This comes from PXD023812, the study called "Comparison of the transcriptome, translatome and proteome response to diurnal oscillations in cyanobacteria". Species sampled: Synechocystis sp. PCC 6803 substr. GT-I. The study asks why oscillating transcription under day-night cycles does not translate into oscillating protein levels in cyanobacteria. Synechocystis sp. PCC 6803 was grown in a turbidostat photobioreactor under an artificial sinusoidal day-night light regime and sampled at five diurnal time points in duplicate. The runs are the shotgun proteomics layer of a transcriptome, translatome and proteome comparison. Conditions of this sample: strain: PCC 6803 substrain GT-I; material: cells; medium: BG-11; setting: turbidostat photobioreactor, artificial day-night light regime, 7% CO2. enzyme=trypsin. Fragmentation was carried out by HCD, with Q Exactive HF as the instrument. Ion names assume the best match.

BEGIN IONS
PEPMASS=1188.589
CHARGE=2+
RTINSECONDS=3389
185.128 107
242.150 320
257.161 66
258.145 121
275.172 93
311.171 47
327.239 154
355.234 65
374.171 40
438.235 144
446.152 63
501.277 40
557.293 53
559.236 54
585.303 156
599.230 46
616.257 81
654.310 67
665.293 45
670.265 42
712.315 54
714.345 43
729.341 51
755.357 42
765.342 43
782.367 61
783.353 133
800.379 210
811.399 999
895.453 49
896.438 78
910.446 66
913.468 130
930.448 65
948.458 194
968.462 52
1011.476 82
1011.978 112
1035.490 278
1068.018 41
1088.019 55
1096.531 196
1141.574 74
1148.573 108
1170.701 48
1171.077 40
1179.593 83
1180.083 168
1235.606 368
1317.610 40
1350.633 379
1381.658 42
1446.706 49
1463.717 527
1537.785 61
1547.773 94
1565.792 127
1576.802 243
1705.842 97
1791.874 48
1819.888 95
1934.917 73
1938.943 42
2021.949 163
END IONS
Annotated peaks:
| m/z | ion |
|---|---|
| 811.399 | y6 |
| 1463.717 | y12 |
| 1350.633 | y11 |
| 1235.606 | y10 |
| 242.150 | b3 |
| 1035.490 | y8 |
| 1576.802 | y13 |
| 800.379 | b8 |
| 1096.531 | y19(2+) |
| 948.458 | y7 |
| 1180.083 | parent-NH3(2+) |
| 2021.949 | y17 |
| 585.303 | y4 |
| 327.239 | a4 |
| 438.235 | y3 |
| 783.353 | b8-NH3 |
| 913.468 | b9 |
| 1565.792 | b15 |
| 258.145 | y2-NH3 |
| 1011.978 | y17(2+) iso1 |
| 1148.573 | y9 |
| 185.128 | b2 |
| 1705.842 | y14 |
| 1819.888 | y15 |
| 1547.773 | b15-H2O |
| 275.172 | y2 |
| 1179.593 | parent-H2O(2+) |
| 1011.476 | y17(2+) |
| 896.438 | b17(2+) |
| 1141.574 | b11 |
| 1934.917 | y16 |
| 654.310 | b7-NH3 |
| 910.446 | y15(2+) |
| 257.161 | y2-H2O |
| 355.234 | b4 |
| 930.448 | y7-H2O |
| 446.152 | internal SDNE |
| 782.367 | b8-H2O |
| 1537.785 | a15 |
| 1088.019 | y19-NH3(2+) |
| 557.293 | b6 |
| 895.453 | b9-H2O |
| 1791.874 | b17 |
| 665.293 | internal PEFYQ |
| 714.345 | y5 |
| 1938.943 | b18 |
| 1068.018 | y18(2+) |
| 374.171 | internal PEF |
Peptide call: AIGLSDNEILDSLSHPEFYQK [99%]
Molecular formula: C106H162N26O36; Calculated monoisotopic mass: 2375.1645 Da; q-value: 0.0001; Species: Synechocystis sp.